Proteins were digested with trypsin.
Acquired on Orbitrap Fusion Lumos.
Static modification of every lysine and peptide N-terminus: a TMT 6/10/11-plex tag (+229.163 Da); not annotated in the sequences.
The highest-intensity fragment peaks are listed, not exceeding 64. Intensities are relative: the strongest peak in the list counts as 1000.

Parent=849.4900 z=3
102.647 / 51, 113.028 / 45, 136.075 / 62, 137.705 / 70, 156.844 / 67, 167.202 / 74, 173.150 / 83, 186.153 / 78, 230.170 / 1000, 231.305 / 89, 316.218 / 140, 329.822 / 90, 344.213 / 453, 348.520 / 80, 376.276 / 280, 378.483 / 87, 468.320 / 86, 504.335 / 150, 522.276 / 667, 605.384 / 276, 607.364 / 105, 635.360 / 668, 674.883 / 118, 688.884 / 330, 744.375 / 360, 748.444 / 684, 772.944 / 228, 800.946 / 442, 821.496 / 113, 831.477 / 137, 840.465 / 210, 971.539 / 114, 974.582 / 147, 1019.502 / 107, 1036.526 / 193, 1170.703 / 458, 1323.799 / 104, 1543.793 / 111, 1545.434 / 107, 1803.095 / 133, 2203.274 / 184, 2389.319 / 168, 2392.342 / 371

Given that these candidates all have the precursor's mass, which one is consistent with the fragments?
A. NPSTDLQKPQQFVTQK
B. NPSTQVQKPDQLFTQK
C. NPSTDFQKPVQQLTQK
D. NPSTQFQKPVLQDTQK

Result: C, NPSTDFQKPVQQLTQK. Matching the b and y ions to the spectrum gives 8 for A, 6 for B, 12 for C and 6 for D.

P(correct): 99%
Assigned peaks: 230.17 -> intact tag; 316.22 -> a1; 344.21 -> b1; 376.28 -> y1; 504.34 -> y2; 605.38 -> y3; 688.88 -> b8++; 744.38 -> b5; 971.54 -> b13++; 974.58 -> y6; 1019.50 -> b7; 1170.70 -> y8; 1803.10 -> y11; 2203.27 -> y15